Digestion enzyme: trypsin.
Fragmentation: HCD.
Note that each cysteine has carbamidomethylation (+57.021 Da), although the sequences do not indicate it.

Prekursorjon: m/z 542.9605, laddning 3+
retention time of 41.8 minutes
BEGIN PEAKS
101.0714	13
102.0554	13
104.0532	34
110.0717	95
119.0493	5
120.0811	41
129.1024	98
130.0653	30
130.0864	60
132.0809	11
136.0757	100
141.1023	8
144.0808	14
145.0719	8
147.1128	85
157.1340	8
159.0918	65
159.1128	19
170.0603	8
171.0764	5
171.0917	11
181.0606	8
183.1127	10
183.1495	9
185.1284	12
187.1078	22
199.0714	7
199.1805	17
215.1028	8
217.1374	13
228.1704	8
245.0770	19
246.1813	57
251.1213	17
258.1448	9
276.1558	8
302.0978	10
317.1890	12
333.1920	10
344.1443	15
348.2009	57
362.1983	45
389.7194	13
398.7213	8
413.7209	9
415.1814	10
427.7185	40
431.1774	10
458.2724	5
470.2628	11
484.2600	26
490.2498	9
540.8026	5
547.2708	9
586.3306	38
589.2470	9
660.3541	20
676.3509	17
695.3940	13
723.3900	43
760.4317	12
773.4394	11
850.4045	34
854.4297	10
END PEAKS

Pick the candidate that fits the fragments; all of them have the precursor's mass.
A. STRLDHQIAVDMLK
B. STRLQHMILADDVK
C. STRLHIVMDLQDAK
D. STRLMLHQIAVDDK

It's B: STRLQHMILADDVK. In terms of matched b and y ions, the counts are 2 for A, 13 for B, 2 for C and 6 for D.

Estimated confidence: 99%
Interpreted peaks:
- y1-H2O+, 129.1024
- imm(H), 110.0717
- y1+, 147.1128
- y1-NH3+, 130.0864
- y2+, 246.1813
- b6++, 362.1983
- b6+, 723.3900
- b7++, 427.7185
- b5+, 586.3306
- imm(M), 104.0532
- b8++, 484.2600
- internal-DV-CO, 187.1078
- y6+, 660.3541
- imm(Q), 101.0714
- a6+, 695.3940
- internal-LA, 185.1284
- y7+, 773.4394
- b7+, 854.4297
- internal-LADD, 415.1814
- internal-ADD, 302.0978
- y5+, 547.2708
- internal-DV, 215.1028
- y2-H2O+, 228.1704
- internal-LA-CO, 157.1340
- b4+, 458.2724
- b2-H2O+, 171.0764
- b9++, 540.8026